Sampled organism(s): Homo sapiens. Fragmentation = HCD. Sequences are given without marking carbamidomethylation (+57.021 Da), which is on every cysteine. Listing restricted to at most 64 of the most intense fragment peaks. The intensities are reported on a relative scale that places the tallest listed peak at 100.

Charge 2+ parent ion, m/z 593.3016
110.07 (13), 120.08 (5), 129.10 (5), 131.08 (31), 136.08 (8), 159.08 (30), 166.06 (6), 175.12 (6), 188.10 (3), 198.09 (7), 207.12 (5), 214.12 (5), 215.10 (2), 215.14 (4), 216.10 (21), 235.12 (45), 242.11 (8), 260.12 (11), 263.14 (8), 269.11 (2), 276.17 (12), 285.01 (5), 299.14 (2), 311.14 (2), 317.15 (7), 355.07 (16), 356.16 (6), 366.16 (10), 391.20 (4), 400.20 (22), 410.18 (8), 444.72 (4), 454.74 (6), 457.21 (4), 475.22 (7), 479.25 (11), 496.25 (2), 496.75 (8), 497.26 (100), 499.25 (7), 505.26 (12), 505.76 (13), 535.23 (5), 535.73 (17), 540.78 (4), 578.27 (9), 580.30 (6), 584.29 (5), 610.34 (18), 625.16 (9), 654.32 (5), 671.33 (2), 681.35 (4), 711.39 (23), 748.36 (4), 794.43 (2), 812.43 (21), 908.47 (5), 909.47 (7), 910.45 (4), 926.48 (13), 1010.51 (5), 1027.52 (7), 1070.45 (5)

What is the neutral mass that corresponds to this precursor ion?
By the relation M = (m/z − 1.00728) × 2, M is 1184.589 Da.

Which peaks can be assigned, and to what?
263.14 y2 +ML, 400.20 y3 +H, 497.26 y4 +P, 610.34 y5 +L, 711.39 y6 +T, 812.43 y7 +T, 926.48 y8 +N, 1027.52 y9 +T, 159.08 b2 +SA, 260.12 b3 +T, 475.22 b5 +NT, 479.25 y4-H2O, 794.43 y7-H2O, 908.47 y8-H2O, 454.74 y8-H2O²⁺, 505.26 y9-H2O²⁺, 540.78 y10-H2O²⁺, 242.11 b3-H2O, 356.16 b4-H2O, 457.21 b5-H2O, 671.33 b7-H2O, 131.08 a2, 584.29 precursor-H2O²⁺, 188.10 int TN-CO, 198.09 int TN-H2O, 207.12 int PH-CO, 215.14 int TL, 216.10 int TN, 235.12 int PH, 269.11 int HM, 299.14 int TNT-H2O, 317.15 int TNT, 366.16 int PHM, 110.07 imm(H), 505.76 y9-H2O²⁺ 13C

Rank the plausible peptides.
SATNTTLPHML
Reliability: 99%

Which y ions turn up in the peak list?
y2, y3, y4, y5, y6, y7, y8 and y9.

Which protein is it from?
Transcriptional repressor p66-beta (GATAD2B, Q8WXI9), residues 250 to 260.